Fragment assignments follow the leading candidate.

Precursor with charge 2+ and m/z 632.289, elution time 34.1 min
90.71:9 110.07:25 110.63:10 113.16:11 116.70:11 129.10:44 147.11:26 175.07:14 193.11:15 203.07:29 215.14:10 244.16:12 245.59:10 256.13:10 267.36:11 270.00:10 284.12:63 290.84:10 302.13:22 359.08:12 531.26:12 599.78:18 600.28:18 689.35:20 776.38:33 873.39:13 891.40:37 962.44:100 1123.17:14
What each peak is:
147.11,y(1)
244.16,y(2)
689.35,y(6)
776.38,y(7)
891.40,y(8)
962.44,y(9)
531.26,y(10)²⁺
203.07,b(2)
302.13,b(3)
129.10,y(1)-H2O
873.39,y(8)-H2O
284.12,b(3)-H2O
175.07,a(2)
Sequence: DSVADSSQETPK
Confidence in the match: confident, 99%
Modifications: none
Calculated mass: 1262.5626 Da
Share of listed intensity explained: 67%
Bond coverage: 7 of 11

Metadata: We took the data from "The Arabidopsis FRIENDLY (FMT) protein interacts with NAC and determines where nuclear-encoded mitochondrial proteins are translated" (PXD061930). Sample: Arabidopsis thaliana. The study asks which proteins are near the Arabidopsis FRIENDLY (FMT) protein during translation, using TurboID proximity labelling. Seedlings expressing Turbo-FMT or the Turbo-YFP control were labelled with biotin, with or without prior cycloheximide to block translation. Biotinylated proteins were purified and identified by LC-MS/MS. Sample conditions: material: seedlings; time: 8 days growth, 6 h biotin labelling; medium: liquid medium; extract: streptavidin-purified biotinylated proteins, on-bead trypsin digest. Proteins were proteolysed with trypsin. What were the spectra measured on? Q Exactive Plus.